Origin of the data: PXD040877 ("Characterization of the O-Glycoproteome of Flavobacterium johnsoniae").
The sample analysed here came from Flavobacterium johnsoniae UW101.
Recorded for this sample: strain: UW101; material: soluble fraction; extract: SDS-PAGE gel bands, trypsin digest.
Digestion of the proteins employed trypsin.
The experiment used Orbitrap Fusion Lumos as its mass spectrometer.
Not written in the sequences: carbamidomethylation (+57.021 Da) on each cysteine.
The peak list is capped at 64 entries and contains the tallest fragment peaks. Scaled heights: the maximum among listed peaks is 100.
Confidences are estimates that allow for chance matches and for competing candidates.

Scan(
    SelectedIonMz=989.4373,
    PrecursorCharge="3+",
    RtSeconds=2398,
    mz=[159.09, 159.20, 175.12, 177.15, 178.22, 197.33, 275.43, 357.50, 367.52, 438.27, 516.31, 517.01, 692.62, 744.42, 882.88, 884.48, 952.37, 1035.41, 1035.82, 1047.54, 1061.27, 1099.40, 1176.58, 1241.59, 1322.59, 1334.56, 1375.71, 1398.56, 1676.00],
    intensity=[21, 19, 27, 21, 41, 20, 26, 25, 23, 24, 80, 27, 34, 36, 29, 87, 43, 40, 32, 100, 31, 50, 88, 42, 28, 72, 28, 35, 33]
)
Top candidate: DSERDYWM[Oxidation]IADEAKEYGM[Oxidation]IDEVLR 0.90
Molecular formula: C127H192N32O46S2
Error: -7.0 ppm
Cleavages seen: 6 of 23
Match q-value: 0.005
Source protein: ATP-dependent Clp protease proteolytic subunit (clpP, A5FJ87)
Position in protein: 199-222
Residues the ladder does not order: D1-W7, I9-D11, E12-M18, I19-D20, E21-L23
Identified fragments:
1047.54,y9-CH4SO
1176.58,y10-CH4SO
884.48,y8-CH4SO
516.31,y4
1334.56,b11-CH4SO
1099.40,b8
952.37,b7
1035.41,b8-CH4SO
744.42,y6
1398.56,b11
1375.71,y12-CH4SO
175.12,y1
159.09,Imm-W